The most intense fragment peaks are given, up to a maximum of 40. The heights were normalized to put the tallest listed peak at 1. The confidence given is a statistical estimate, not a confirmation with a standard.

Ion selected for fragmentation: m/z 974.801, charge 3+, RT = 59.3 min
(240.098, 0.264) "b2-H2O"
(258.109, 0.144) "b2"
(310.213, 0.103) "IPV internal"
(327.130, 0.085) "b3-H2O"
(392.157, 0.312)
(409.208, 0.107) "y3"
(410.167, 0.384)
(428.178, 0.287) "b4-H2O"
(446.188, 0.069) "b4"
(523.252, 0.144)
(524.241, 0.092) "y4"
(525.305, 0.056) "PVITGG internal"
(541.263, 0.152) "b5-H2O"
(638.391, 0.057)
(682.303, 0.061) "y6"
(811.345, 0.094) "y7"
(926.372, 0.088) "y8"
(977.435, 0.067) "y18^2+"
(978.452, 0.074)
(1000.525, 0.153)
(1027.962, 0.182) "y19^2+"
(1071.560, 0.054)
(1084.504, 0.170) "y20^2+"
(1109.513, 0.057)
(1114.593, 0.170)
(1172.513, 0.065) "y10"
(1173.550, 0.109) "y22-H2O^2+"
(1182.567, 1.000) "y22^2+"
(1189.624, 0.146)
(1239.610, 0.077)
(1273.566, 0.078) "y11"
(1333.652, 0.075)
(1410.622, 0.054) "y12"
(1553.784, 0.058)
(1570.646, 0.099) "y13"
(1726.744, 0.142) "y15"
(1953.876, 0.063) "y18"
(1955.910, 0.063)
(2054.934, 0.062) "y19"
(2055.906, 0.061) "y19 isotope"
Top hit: EQSTIPVITGGIGVC(+57.02)HTFVDESADFDK
Confidence: very strong, 99%
Close rivals: none
PTMs: carbamidomethylation on C15 | Elemental formula: C127H196N32O45S | Calculated mass: 2921.3753 Da | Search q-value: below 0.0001 | Taxon: Photorhabdus laumondii | Order not shown by the fragments: E1-Q2, S3-T4, P6-V7, G10-I12, G13-V14, F18-V19, S22-A23, F25-K27

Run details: Taxon: Photorhabdus laumondii. Digestion: trypsin. Note that the instrument was Q Exactive.